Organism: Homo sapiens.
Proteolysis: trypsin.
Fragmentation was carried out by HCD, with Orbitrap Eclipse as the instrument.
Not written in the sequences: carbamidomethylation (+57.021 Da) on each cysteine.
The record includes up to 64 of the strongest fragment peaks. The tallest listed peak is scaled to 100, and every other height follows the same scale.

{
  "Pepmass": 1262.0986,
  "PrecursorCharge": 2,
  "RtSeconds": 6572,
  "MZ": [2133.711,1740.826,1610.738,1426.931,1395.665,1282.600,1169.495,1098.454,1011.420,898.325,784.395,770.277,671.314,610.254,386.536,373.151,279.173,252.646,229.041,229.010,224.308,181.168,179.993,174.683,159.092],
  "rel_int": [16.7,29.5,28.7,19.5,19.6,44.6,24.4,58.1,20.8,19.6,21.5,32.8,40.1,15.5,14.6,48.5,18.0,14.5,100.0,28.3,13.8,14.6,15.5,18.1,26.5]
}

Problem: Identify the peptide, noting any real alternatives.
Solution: DAWVQAIESQILASLQCCESSK
Conf.: very strong
Alternatives: none

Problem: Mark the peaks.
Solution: 1098.454 -> y9 | 373.151 -> b3 | 1282.600 -> y11 | 671.314 -> b6 | 770.277 -> y6 | 1610.738 -> y14 | 159.092 -> Imm-W | 1169.495 -> y10 | 784.395 -> b7 | 1011.420 -> y8 | 898.325 -> y7 | 1395.665 -> y12 | 610.254 -> y5

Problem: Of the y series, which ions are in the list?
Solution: y5, y6, y7, y8, y9, y10, y11, y12 and y14.

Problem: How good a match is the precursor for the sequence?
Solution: The error is +1.8 ppm relative to the theoretical m/z of 1262.0963.